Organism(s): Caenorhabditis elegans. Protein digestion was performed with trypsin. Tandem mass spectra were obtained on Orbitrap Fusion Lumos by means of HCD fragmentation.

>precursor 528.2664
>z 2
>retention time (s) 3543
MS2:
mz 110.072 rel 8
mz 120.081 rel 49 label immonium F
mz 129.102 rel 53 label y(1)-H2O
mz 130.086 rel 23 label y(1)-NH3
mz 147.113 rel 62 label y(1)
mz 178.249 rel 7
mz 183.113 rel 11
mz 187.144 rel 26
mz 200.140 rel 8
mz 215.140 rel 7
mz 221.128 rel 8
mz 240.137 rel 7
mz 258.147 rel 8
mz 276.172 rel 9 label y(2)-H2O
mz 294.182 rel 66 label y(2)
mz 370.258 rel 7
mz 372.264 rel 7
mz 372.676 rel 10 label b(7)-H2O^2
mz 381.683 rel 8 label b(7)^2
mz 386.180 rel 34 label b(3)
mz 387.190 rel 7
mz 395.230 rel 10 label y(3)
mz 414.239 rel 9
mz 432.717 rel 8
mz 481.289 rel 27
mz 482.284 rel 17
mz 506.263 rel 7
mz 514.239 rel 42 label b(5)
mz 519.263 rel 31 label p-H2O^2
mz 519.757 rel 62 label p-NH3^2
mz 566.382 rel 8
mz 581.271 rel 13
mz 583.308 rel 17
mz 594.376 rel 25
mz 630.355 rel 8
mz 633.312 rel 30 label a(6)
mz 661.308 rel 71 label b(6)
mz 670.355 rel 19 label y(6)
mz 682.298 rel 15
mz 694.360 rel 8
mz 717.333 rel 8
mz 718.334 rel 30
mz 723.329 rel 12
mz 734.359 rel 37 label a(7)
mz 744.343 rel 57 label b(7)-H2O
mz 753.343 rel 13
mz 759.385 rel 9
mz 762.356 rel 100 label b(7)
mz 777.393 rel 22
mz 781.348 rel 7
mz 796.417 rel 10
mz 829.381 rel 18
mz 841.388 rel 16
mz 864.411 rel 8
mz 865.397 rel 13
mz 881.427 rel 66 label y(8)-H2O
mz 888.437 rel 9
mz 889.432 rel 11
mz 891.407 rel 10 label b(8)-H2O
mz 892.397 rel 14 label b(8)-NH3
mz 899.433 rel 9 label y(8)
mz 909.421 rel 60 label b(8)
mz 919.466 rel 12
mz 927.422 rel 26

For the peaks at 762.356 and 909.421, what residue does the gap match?
Measured gap 147.065 versus residue mass 147.068: a match to phenylalanine (F).

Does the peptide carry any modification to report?
No modifications to list.

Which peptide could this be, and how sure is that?
RNDAGFTFK, probability 99%
Further peaks fit a co-eluting peptide: RVPQLVEEEEKPK [z=3] - 372.264 (y(3)), 481.289 (b(4)), 594.376 (b(5)), 888.437 (y(7))